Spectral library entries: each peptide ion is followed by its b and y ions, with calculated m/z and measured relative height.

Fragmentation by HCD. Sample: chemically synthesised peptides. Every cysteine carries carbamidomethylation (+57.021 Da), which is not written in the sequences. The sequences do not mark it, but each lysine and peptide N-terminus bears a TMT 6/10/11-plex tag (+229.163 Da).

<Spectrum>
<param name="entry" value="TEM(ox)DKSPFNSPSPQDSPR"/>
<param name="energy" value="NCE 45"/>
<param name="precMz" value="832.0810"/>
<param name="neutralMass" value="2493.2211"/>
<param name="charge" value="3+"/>
<mz>175.119 272.172 331.218 359.204 460.260 474.231 583.810 602.289 699.342 722.323 786.374 883.427 886.960 944.474 970.459 1084.502 1231.570 1328.623 1415.655</mz>
<relInt>53 25 27 100 31 6 3 5 19 2 6 24 3 3 11 5 3 13 3</relInt>
<ion>"y1" "y2" "b1" "y3" "b2" "y4" "b6^2" "y5" "y6" "b4" "y7" "y8" "y14^2" "y15^2" "y9" "y10" "y11" "y12" "y13"</ion>
</Spectrum>

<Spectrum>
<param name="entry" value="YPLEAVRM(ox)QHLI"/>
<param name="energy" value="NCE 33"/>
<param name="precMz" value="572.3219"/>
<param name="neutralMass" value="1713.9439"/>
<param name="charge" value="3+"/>
<mz>132.102 245.186 382.245 393.234 490.286 492.276 510.303 529.813 603.370 661.866 667.360 732.413 735.890 792.432 803.450 813.440</mz>
<relInt>3 24 5 20 1 6 1 7 10 4 54 13 100 3 4 1</relInt>
<ion>"y1" "y2" "y3" "b1" "b2" "y8^2" "y4" "b7^2" "b3" "y11^2" "b9^2" "b4" "b10^2" "b11^2" "b5" "y6"</ion>
</Spectrum>

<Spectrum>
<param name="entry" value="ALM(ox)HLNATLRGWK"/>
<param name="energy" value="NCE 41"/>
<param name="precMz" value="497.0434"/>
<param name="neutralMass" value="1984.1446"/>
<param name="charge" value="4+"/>
<mz>301.207 349.696 376.276 388.242 392.235 414.291 444.784 463.260 475.616 495.308 530.827 561.327 587.848 619.377 644.390 698.386 712.920</mz>
<relInt>42 8 37 3 3 100 5 4 4 12 31 55 96 45 65 10 8</relInt>
<ion>"b1" "b4^2" "y1" "y4^2" "y8^3" "b2" "y5^2" "b6^2" "y10^3" "y6^2" "y7^2" "b3" "y8^2" "y3" "y9^2" "b4" "y10^2"</ion>
</Spectrum>

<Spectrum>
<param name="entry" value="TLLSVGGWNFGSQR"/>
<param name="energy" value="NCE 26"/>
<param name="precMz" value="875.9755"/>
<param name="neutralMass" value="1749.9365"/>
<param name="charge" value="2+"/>
<mz>175.119 303.178 331.218 390.210 444.302 447.231 557.386 594.299 644.418 708.342 710.870 743.486 800.508 857.529 894.422 951.443 1008.465 1043.609 1107.533 1157.652 1194.565 1304.720 1307.649 1361.741 1420.733 1448.774 1576.832</mz>
<relInt>33 5 61 5 74 15 100 13 58 14 2 60 27 18 8 21 87 14 32 16 83 14 41 7 32 4 10</relInt>
<ion>"y1" "y2" "b1" "y3" "b2" "y4" "b3" "y5" "b4" "y6" "y13^2" "b5" "b6" "b7" "y7" "y8" "y9" "b8" "y10" "b9" "y11" "b10" "y12" "b11" "y13" "b12" "b13"</ion>
</Spectrum>

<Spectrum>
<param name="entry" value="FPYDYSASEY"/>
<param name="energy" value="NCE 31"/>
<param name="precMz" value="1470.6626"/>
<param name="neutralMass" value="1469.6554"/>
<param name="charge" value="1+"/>
<mz>377.239 474.291 637.355 752.382 915.445 1002.477 1073.514 1094.431 1160.546 1289.589</mz>
<relInt>62 6 11 100 21 27 18 11 13 14</relInt>
<ion>"b1" "b2" "b3" "b4" "b5" "b6" "b7" "y9" "b8" "b9"</ion>
</Spectrum>

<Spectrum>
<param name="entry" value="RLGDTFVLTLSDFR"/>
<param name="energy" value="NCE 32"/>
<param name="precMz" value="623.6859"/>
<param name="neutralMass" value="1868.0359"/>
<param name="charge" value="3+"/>
<mz>175.119 322.187 336.206 386.729 437.214 460.264 509.798 524.246 566.340 616.864 637.330 671.404 673.406 716.922 738.378 774.435 851.462 919.520 950.531 1018.588 1097.599 1131.672 1198.647 1232.720</mz>
<relInt>6 100 43 6 1 17 34 10 28 21 12 4 7 5 24 88 22 6 5 8 2 4 10 1</relInt>
<ion>"y1" "y2" "b4^2" "b5^2" "y3" "b6^2" "b7^2" "y4" "b8^2" "b9^2" "y5" "b4" "b10^2" "b11^2" "y6" "b12^2" "y7" "b6" "y8" "b7" "y9" "b8" "y10" "b9"</ion>
</Spectrum>

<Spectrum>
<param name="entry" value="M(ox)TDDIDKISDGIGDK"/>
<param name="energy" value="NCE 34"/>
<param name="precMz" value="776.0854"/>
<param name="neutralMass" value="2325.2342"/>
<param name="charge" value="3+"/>
<mz>376.276 377.206 491.303 548.324 593.280 647.342 661.408 695.919 703.884 708.307 718.430 747.400 753.432 804.913 809.974 833.457 867.488 889.966 918.477 920.489 925.001 936.418 975.525 1033.573</mz>
<relInt>90 7 10 27 7 12 7 93 10 10 100 2 5 34 32 12 24 2 5 22 29 10 12 7</relInt>
<ion>"y1" "b1" "y2" "y3" "b3" "b7^2" "y4" "y9^2" "b8^2" "b4" "y5" "b9^2" "y10^2" "b10^2" "y11^2" "y6" "y12^2" "b12^2" "b13^2" "y7" "y13^2" "b6" "y14^2" "y8"</ion>
</Spectrum>